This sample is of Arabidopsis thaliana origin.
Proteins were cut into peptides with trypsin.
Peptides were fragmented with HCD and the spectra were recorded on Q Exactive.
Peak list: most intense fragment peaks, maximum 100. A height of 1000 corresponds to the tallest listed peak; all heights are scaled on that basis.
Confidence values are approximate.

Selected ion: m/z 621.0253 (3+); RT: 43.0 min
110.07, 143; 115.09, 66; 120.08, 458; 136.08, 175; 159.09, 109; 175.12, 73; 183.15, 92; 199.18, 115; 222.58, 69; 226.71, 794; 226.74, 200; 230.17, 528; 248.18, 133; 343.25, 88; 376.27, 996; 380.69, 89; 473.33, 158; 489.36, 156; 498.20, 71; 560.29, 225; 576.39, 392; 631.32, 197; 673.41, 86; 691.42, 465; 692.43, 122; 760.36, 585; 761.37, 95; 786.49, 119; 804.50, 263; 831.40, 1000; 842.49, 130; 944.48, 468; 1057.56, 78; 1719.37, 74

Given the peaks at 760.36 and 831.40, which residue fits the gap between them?
Measured gap 71.04 versus residue mass 71.04: a match to alanine (A).

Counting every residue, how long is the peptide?
It has 13 residues.

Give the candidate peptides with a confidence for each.
(tmt)-NTDAEALILDSLK(tmt)
Match confidence: secure, 99%

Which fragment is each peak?
  230.17 whole tag
  376.27 y1
  489.36 y2
  560.29 b3
  576.39 y3
  631.32 b4
  673.41 y4-H2O
  691.42 y4
  692.43 y4 isotope
  760.36 b5
  786.49 y5-H2O
  804.50 y5
  831.40 b6
  944.48 b7
  1057.56 b8

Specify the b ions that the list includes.
b3, b4, b5, b6, b7 and b8.

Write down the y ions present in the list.
y1, y2, y3, y4 and y5.

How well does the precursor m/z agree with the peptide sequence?
The expected m/z is 621.0276, making the error -3.7 ppm.

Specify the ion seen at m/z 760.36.
The ion b5 accounts for m/z 760.36: the first 5 residues (NTDAE), charge 1+.